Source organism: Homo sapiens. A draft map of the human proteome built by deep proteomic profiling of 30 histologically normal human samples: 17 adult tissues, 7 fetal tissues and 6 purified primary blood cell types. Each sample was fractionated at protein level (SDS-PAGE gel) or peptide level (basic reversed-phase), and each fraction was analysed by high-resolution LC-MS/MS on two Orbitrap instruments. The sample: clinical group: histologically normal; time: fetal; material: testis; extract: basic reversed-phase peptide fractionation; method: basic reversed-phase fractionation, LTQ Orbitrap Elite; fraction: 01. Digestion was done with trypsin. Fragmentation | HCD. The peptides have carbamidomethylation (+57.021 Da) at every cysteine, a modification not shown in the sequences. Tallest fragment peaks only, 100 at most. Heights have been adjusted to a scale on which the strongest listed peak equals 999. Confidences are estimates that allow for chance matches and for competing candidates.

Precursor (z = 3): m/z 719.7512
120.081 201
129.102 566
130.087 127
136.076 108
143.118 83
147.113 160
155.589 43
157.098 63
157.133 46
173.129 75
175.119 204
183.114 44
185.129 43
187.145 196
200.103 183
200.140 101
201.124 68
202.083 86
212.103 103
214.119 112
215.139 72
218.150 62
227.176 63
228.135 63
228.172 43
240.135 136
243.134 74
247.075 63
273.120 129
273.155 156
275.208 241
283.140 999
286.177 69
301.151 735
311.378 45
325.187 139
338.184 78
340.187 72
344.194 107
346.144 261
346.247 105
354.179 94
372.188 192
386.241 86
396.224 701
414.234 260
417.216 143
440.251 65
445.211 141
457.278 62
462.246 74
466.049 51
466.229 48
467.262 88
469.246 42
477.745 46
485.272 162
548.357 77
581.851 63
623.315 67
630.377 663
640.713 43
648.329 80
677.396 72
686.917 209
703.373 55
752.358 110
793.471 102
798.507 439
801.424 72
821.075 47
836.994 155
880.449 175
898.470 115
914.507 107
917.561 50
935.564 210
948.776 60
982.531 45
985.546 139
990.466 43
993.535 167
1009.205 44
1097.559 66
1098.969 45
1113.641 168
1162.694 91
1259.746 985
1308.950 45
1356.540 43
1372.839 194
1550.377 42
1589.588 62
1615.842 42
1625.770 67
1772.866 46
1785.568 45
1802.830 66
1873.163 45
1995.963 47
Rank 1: [Carbamyl]-GVTIASGGVLPNIHPELLAKK (confident)
Elemental formula: C97H165N27O28; Monoisotopic mass: 2156.2317 Da; Bond coverage: 13 of 20; Protein: Core histone macro-H2A.1 (MACROH2A1, O75367); Taxon: Homo sapiens; Observed mass: 2156.232 Da
Annotation:
283.14  b3-H2O+
1259.75  y11+
301.15  b3+
396.22  b4-H2O+
630.38  y11++
129.10  y1-H2O+
798.51  y7+
414.23  b4+
275.21  y2+
935.56  y8+
686.92  y12++
187.15  int TI-CO
1372.84  y12+
200.10  b2+
485.27  b5+
147.11  y1+
273.16  a3+
836.99  y16++
325.19  int LPN
273.12  int ASGG
130.09  y1-NH3+
214.12  int GGV
346.25  y3+
212.10  int PN
793.47  y15++
200.14  int AK
1162.69  y10+
467.26  b5-H2O+
202.08  int SGG
386.24  a4+
173.13  int VT-CO
243.13  int EL
462.25  int PNIH
215.14  int TI
340.19  int PEL
286.18  int TIA
201.12  int VT
581.85  y10++
228.14  int NI
227.18  int LL
157.10  int GV
457.28  a5+
917.56  y8-H2O+
157.13  int IA-CO
183.11  int VT-H2O
185.13  int IA